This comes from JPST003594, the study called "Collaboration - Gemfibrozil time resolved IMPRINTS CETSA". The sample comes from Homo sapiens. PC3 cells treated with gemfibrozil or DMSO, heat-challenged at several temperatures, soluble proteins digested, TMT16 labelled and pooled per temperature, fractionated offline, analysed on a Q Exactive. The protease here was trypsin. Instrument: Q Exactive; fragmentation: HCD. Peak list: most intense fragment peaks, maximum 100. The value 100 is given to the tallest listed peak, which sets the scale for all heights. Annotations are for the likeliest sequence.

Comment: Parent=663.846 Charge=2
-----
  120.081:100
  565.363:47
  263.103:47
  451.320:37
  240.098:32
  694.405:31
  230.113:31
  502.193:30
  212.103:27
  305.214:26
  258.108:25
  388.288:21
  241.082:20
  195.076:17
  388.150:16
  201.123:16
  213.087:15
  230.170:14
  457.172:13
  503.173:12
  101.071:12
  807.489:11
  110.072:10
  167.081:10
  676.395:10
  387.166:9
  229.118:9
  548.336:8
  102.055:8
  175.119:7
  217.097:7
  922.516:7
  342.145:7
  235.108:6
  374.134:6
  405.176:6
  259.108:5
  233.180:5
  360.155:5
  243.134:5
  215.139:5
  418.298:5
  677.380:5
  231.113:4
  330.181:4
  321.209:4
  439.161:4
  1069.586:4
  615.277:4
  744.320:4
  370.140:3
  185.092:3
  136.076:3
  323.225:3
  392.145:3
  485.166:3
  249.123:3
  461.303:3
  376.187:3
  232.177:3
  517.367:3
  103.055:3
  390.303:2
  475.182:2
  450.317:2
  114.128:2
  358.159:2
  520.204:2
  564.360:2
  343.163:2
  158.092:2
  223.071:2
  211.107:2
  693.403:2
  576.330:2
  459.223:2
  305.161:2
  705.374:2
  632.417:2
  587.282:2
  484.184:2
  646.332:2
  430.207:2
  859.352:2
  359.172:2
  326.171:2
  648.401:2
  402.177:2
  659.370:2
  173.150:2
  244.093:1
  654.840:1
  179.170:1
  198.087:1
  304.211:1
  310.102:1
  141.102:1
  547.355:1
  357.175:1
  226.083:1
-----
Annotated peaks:
y1	451.320
y2	565.363
y3	694.405
y4	807.489
y5	922.516
y6	1069.586
b2	258.108
b3	405.176
b4	520.204
y2-H2O	547.355
y2-NH3	548.336
y3-H2O	676.395
y3-NH3	677.380
b2-H2O	240.098
b2-NH3	241.082
b3-H2O	387.166
b3-NH3	388.150
b4-H2O	502.193
b4-NH3	503.173
b5-H2O	615.277
b6-H2O	744.320
b7-NH3	859.352
a1	101.071
a2	230.113
p-H2O++	654.840
internal DL-CO	201.123
internal LE-CO	215.139
internal EN-H2O	226.083
internal DL	229.118
internal FD-CO	235.108
internal LE	243.134
internal EN	244.093
internal FD	263.103
internal LEN	357.175
internal DLE	358.159
internal EFD-H2O	374.134
internal FDL	376.187
internal EFD	392.145
Imm-E	102.055
Imm-F	120.081
intact tag	305.214
Best match: QEFDLENK(tmtpro)
P(correct): 0.99
Next best: none found
Modifications: a TMTpro tag on K8 | Formula: C52[13C]7H92N12[15N]2O20 | Cleavages seen: 6 of 7 | Protein match: Phosphoglucomutase-like protein 5 (PGM5, Q15124) | Position in protein: 178-185 | Precursor neutral mass: 1325.677 Da